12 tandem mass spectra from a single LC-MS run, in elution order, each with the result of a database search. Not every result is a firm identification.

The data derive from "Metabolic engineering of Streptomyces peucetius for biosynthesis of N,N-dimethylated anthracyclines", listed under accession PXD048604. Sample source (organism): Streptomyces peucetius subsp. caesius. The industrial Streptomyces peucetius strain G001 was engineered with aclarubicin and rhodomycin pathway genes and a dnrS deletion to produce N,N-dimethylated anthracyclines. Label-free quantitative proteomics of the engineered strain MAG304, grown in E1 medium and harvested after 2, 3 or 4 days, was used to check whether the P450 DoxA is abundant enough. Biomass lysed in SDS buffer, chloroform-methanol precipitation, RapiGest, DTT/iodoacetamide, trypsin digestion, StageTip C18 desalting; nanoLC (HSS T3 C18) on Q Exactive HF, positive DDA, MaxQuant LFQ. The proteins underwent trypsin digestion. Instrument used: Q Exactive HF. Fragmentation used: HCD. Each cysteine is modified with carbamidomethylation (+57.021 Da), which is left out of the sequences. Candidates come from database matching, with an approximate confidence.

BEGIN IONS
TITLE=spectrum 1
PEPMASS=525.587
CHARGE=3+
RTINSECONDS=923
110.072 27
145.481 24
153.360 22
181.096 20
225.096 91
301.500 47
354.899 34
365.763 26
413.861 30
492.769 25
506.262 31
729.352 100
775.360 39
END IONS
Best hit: RLETNDAPGDHHGR
Match probability: 60%
Not ruled out: something unlisted (prob. 40%)
Peaks accounted for: 110.07 immonium H; 506.26 y4; 729.35 b6; 775.36 y7

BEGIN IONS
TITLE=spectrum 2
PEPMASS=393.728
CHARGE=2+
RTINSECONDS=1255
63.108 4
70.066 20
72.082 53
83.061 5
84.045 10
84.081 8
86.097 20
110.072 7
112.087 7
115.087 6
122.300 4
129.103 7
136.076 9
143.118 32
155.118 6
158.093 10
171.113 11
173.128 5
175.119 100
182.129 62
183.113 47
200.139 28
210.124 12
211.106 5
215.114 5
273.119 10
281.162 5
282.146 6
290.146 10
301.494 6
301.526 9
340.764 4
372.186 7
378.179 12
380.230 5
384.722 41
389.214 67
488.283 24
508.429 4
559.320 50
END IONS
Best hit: QVAVVDR
Match probability: 99%
Bond coverage: 5 of 6
Peaks accounted for: 72.08 immonium V; 84.05 immonium Q-NH3; 112.09 immonium R-NH3; 143.12 internal VA-CO; 158.09 y1-NH3; 171.11 internal VA; 175.12 y1; 200.14 a2; 210.12 b2-H2O; 211.11 b2-NH3; 273.12 y2-NH3; 281.16 b3-H2O; 282.15 b3-NH3; 290.15 y2; 372.19 y3-NH3; 380.23 b4-H2O; 384.72 parent-H2O++; 389.21 y3; 488.28 y4; 559.32 y5

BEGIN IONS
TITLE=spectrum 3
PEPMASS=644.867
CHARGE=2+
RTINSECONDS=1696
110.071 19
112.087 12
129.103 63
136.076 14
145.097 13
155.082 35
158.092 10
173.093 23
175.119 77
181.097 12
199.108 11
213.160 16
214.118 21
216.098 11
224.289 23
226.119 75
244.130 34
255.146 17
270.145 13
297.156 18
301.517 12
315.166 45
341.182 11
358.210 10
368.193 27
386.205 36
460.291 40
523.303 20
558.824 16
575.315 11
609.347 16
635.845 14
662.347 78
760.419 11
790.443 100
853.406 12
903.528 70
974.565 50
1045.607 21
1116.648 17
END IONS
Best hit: ATAAAIKSDLTAR
Match probability: 99%
Bond coverage: 10 of 12
Peaks accounted for: 112.09 immonium R-NH3; 145.10 a2; 155.08 b2-H2O; 158.09 y1-NH3; 173.09 b2; 175.12 y1; 214.12 internal AAA; 226.12 b3-H2O; 244.13 b3; 297.16 b4-H2O; 315.17 b4; 358.21 a5; 368.19 b5-H2O; 386.21 b5; 460.29 y4; 523.30 y10++; 558.82 y11++; 575.32 y5; 609.35 y12++; 662.35 y6; 790.44 y7; 903.53 y8; 974.57 y9; 1045.61 y10; 1116.65 y11

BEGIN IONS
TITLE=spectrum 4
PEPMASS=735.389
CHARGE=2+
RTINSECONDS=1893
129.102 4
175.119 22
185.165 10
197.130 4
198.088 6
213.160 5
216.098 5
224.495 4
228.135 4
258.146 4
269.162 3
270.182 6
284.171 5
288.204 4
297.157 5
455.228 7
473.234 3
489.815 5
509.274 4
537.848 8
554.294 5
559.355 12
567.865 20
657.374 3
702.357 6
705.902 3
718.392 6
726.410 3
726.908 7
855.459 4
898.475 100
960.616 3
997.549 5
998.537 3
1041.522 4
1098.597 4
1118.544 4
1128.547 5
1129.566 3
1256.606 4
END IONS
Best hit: SGINTVPVGQAEAAR
Match probability: 90%
Bond coverage: 6 of 14
Peaks accounted for: 175.12 y1; 197.13 internal VP; 198.09 internal NT-H2O; 216.10 internal NT; 228.14 internal IN; 258.15 b3; 455.23 b5-H2O; 473.23 b5; 554.29 b6-H2O; 702.36 y7; 898.48 y9; 997.55 y10; 1098.60 y11

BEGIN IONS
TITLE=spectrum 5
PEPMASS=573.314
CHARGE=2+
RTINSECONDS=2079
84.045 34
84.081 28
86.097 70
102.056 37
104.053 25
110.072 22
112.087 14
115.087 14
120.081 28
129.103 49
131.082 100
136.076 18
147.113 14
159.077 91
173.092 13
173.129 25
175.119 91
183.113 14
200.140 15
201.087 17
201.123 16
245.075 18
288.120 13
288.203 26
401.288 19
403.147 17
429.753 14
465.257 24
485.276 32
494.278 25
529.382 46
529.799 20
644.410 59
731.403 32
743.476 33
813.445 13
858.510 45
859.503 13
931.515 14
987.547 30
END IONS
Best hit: SAEDVDKLLR
Match probability: 99%
Bond coverage: 9 of 9
Peaks accounted for: 84.05 immonium E-H2O; 84.08 immonium K-NH3; 86.10 immonium L/I; 102.06 immonium E; 112.09 immonium R-NH3; 131.08 a2; 159.08 b2; 173.09 internal AE-CO; 175.12 y1; 201.09 internal AE; 245.08 internal ED; 288.12 b3; 288.20 y2; 401.29 y3; 403.15 b4; 429.75 y7++; 485.28 y8-H2O++; 494.28 y8++; 529.38 y4; 529.80 y9++; 644.41 y5; 743.48 y6; 858.51 y7; 987.55 y8

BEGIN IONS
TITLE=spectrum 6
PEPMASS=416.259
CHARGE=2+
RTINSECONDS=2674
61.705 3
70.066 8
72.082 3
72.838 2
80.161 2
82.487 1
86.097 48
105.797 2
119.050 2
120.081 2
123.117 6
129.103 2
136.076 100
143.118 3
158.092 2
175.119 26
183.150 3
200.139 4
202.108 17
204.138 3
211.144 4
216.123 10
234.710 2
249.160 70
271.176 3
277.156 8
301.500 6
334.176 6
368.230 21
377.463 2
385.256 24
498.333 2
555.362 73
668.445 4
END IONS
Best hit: YIGIPLR
Match probability: 99%
Bond coverage: 5 of 6
Peaks accounted for: 70.07 immonium P; 86.10 immonium L/I; 136.08 immonium Y; 158.09 y1-NH3; 175.12 y1; 183.15 internal IP-CO; 211.14 internal IP; 249.16 a2; 271.18 y2-NH3; 277.16 b2; 334.18 b3; 368.23 y3-NH3; 385.26 y3; 555.36 y5; 668.45 y6

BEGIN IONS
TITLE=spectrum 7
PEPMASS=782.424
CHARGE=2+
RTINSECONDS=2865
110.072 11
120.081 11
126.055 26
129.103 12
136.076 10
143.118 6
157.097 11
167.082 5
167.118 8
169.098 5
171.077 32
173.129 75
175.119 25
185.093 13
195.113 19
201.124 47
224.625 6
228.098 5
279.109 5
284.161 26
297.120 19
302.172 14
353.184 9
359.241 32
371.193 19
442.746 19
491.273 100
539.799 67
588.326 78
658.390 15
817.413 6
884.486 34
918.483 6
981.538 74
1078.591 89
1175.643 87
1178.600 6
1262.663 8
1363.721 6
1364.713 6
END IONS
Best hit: SITSPPPPEALDALR
Match probability: 99%
Bond coverage: 9 of 14
Peaks accounted for: 157.10 internal SP-CO; 167.08 internal SP-H2O; 167.12 internal PP-CO; 173.13 a2; 175.12 y1; 185.09 internal SP; 195.11 internal PP; 201.12 b2; 284.16 b3-H2O; 302.17 b3; 359.24 y3; 371.19 b4-H2O; 442.75 y8++; 491.27 y9++; 539.80 y10++; 588.33 y11++; 658.39 y6; 884.49 y8; 981.54 y9; 1078.59 y10; 1175.64 y11; 1363.72 y13; 1364.71 y13 isotope

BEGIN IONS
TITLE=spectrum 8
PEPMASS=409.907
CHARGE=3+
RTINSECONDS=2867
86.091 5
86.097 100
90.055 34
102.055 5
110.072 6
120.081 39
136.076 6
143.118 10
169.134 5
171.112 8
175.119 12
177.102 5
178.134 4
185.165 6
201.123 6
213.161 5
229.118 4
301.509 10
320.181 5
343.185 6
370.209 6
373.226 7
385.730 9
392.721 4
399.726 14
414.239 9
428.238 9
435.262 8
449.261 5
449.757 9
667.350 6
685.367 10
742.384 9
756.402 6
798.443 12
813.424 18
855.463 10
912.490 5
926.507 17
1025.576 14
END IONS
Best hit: RKDVADLVAGLA
Match probability: 90%
Bond coverage: 5 of 11
Peaks accounted for: 86.10 immonium L/I; 90.06 y1; 143.12 internal VA-CO; 171.11 internal VA; 185.17 internal LV-CO; 201.12 internal DL-CO; 213.16 internal LV; 229.12 internal DL; 343.19 b6++; 399.73 b7++; 449.26 b8++; 667.35 b6-H2O; 685.37 b6; 798.44 b7; 1025.58 b10

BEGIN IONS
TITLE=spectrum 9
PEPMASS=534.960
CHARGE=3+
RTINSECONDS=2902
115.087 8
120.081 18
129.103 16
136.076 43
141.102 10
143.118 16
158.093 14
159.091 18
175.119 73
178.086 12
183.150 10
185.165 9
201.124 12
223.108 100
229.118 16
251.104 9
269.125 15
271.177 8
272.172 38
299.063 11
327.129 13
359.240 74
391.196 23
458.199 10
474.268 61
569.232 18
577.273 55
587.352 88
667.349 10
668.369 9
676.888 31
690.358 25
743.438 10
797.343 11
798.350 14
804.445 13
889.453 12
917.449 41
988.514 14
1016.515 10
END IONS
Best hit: SYERPLNGVIDALR
Match probability: 99%
Bond coverage: 7 of 13
Peaks accounted for: 136.08 immonium Y; 158.09 y1-NH3; 175.12 y1; 201.12 internal ID-CO; 223.11 a2; 229.12 internal ID; 251.10 b2; 271.18 y2-NH3; 359.24 y3; 474.27 y4; 587.35 y5; 668.37 y12-NH3++; 676.89 y12++; 743.44 y7; 889.45 a8; 917.45 b8; 1016.52 b9

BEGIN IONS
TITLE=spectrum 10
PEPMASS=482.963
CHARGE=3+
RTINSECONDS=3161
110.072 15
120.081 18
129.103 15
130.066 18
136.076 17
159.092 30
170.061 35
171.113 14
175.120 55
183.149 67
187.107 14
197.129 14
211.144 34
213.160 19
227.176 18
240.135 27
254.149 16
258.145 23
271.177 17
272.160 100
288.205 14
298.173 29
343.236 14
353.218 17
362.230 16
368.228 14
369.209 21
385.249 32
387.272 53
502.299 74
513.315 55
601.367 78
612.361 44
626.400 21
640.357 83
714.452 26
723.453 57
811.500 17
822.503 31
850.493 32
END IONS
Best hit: LTTPTPIPLGAPIR
Match probability: 90%
Bond coverage: 5 of 13
Peaks accounted for: 175.12 y1; 197.13 b2-H2O; 271.18 y2-NH3; 288.21 y2; 298.17 b3-H2O; 362.23 y7++; 368.23 y3-NH3; 513.32 y5; 626.40 y6; 723.45 y7

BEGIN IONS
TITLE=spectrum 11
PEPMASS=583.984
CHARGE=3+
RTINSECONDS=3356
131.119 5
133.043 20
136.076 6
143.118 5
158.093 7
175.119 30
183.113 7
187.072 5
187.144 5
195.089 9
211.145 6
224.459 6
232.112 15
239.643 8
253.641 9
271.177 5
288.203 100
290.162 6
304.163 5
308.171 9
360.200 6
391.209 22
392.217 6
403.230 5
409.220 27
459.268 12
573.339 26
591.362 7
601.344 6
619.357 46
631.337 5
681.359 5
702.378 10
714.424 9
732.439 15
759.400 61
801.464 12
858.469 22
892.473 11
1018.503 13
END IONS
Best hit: HGLTPILCVGEGLDIR
Match probability: 99%
Bond coverage: 13 of 15
Peaks accounted for: 133.04 immonium C(cam); 158.09 y1-NH3; 175.12 y1; 187.07 internal GE; 195.09 b2; 211.15 internal PI; 253.64 b5++; 271.18 y2-NH3; 288.20 y2; 290.16 b3-H2O; 308.17 b3; 391.21 b4-H2O; 403.23 y3; 409.22 b4; 573.34 y5; 591.36 a6; 601.34 b6-H2O; 619.36 b6; 702.38 y6; 714.42 b7-H2O; 732.44 b7; 759.40 y7; 858.47 y8; 892.47 b8; 1018.50 y9

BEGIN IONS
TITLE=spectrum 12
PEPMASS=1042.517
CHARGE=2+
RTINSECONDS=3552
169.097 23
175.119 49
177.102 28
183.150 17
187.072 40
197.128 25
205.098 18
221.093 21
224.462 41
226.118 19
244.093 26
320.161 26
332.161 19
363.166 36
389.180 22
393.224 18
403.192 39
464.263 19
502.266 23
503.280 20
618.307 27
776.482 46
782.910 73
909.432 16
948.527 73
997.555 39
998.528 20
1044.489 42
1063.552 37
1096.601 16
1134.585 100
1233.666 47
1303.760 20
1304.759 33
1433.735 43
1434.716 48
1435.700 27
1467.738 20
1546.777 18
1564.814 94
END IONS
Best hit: GEGFEPSFVADGDKALAAFR
Match probability: 90%
Bond coverage: 11 of 19
Peaks accounted for: 175.12 y1; 177.10 internal GF-CO; 187.07 b2; 205.10 internal GF; 244.09 b3; 332.16 internal PSF; 393.22 y3; 464.26 y4; 502.27 internal PSFVA; 776.48 y7; 782.91 y15++; 948.53 y9; 1063.55 y10; 1134.59 y11; 1233.67 y12; 1564.81 y15